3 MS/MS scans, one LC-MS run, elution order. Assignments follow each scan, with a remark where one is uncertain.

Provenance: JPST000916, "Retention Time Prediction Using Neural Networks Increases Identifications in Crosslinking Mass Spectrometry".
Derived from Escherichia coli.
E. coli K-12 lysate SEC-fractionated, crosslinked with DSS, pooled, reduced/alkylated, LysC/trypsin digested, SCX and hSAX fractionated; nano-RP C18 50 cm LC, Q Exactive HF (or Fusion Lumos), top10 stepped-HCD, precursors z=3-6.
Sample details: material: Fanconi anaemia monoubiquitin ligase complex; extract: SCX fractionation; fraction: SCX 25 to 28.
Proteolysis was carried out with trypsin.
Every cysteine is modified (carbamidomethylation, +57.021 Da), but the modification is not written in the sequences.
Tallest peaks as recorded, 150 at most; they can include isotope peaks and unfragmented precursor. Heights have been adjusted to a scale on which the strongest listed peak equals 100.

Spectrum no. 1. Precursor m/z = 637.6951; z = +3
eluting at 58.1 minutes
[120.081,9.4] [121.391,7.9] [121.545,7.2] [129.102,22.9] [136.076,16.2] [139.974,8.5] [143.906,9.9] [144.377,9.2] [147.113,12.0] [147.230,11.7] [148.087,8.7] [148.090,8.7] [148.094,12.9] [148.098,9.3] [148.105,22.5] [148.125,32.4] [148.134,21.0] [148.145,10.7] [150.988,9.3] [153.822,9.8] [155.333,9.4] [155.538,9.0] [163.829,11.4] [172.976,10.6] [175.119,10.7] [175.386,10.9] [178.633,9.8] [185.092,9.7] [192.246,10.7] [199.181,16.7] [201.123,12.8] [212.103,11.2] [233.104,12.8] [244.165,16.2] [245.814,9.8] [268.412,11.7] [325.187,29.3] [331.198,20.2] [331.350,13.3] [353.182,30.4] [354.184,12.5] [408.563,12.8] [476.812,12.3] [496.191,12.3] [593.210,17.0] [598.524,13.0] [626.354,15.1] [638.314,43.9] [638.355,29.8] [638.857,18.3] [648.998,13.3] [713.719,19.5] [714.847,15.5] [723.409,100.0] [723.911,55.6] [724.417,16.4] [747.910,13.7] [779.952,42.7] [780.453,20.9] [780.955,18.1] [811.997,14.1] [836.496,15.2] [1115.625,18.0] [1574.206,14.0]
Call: (pyro)-QQIIGLAEVRDVFKSPK (probable, 90%)
Modified residues: cyclisation to pyroglutamate on the N-terminus; Precursor mass error: +0.5 ppm; Observed mass: 1910.063 Da; Order not shown by the fragments: Q1-Q2, G5-K14
Peak labels: y13^2 at 723.409, y13^2+i at 723.911, y14^2 at 779.952, b3 at 353.182, a3 at 325.187, y1-H2O at 129.102, y14^2+i at 780.453, y3 at 331.198, y14^2+2i at 780.955, y13^2+2i at 724.417, y2 at 244.165, y15^2 at 836.496, b3+i at 354.184, y1 at 147.113, a2 at 212.103, imm F at 120.081

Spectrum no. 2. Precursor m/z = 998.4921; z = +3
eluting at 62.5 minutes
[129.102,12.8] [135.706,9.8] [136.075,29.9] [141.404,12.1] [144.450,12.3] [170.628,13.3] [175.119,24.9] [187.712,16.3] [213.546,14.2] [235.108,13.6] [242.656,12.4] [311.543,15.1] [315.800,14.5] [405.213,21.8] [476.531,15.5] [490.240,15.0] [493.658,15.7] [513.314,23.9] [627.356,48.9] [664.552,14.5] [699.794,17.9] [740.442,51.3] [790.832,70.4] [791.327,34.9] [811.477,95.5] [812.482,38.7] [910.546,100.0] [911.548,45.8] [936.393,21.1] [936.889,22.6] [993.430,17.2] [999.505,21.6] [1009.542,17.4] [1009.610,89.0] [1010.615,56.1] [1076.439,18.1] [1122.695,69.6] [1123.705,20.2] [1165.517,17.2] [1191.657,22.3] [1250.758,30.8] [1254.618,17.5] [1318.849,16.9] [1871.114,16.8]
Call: M(ox)SM(ox)AQTAHSQFEQAYQLVVAINGPLAR (probable, 90%)
Modified residues: oxidation on M1 and oxidation on M3; Precursor mass error: +0.3 ppm; Observed mass: 2992.454 Da; Order not shown by the fragments: M1-A14, G23-A26
Peak labels: y9 at 910.546, y8 at 811.477, y10 at 1009.610, b14^2 at 790.832, y11 at 1122.695, y10+i at 1010.615, y7 at 740.442, y6 at 627.356, y9+i at 911.548, y8+i at 812.482, b14^2+i at 791.327, y12 at 1250.758, imm Y at 136.075, y1 at 175.119, y5 at 513.314, b16^2+i at 936.889, int. YQL at 405.213, b16^2 at 936.393, y11+i at 1123.705, int. AY at 235.108

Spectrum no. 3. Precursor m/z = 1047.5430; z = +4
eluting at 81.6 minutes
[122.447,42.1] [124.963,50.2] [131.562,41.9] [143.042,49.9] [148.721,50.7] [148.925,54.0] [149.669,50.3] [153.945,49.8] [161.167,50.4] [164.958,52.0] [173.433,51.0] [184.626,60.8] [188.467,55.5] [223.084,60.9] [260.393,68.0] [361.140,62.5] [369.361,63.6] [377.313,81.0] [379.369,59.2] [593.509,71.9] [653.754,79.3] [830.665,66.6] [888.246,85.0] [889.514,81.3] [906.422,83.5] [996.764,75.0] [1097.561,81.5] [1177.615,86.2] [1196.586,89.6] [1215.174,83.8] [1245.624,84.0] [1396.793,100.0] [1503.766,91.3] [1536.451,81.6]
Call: AIEM(ox)AGIEKDQIGLIVVATTSATHAFPSAACQIQSMLGIK (uncertain, 60%)
Observed mass: 4186.143 Da
Peak labels: y14 at 1503.766, y10 at 1177.615, y24^2 at 1245.624, y8 at 889.514